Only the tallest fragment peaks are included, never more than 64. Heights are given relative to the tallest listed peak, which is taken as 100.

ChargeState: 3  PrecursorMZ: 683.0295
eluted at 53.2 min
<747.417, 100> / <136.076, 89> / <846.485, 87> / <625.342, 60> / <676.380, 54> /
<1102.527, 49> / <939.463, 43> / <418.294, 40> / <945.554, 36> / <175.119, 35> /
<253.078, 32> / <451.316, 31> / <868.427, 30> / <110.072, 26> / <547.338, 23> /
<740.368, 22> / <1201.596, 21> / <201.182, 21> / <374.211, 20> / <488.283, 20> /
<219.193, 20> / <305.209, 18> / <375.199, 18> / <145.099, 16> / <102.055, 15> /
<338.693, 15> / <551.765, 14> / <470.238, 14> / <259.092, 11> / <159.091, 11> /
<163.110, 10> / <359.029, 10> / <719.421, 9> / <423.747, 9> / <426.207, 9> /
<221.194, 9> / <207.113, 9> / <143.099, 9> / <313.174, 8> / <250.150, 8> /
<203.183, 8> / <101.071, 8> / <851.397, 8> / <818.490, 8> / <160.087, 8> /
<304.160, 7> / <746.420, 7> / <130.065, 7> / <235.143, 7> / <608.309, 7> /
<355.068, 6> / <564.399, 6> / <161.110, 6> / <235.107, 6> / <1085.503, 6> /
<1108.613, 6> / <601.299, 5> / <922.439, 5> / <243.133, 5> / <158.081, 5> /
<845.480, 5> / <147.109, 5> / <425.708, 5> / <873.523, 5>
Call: [+304.2054]-IEEAVVYAQDHLAER
How sure: 0.99
Precursor error: -1.1 ppm
Share of listed intensity explained: 74%
Cleavages seen: 14 of 14
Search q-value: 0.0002
From protein: CTLH domain-containing protein (C7M84_009673, A0A3R7Q9H5)
Position in protein: 129-143
Neutral mass: 2046.067 Da
Stretches of unproven order: none
Peak annotations: b4 at 747.417, Y immonium at 136.076, b5 at 846.485, y5 at 625.342, b3 at 676.380, y9 at 1102.527, y8 at 939.463, b1 at 418.294, b6 at 945.554, y1 at 175.119, y7 at 868.427, H immonium at 110.072, b2 at 547.338, y6 at 740.368, y10 at 1201.596, y4 at 488.283, y3 at 375.199, E immonium at 102.055, y9^2 at 551.765, y8^2 at 470.238, internal EE at 259.092, a4 at 719.421, y7-NH3^2 at 426.207, internal YA-CO at 207.113, y5^2 at 313.174, Q immonium at 101.071, y7-NH3 at 851.397, a5 at 818.490, y2 at 304.160, y5-NH3 at 608.309, internal YA at 235.107, y9-NH3 at 1085.503, b7 at 1108.613, y10^2 at 601.299, y8-NH3 at 922.439, y7-H2O^2 at 425.708

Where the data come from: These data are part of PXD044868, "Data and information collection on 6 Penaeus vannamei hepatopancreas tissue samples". Sample origin: Penaeus vannamei. Experimental condition: material: hepatopancreas; treatment: white spot syndrome virus infection; time: 12 h post infection. Cleaved with trypsin. What were the spectra measured on? Q Exactive HF.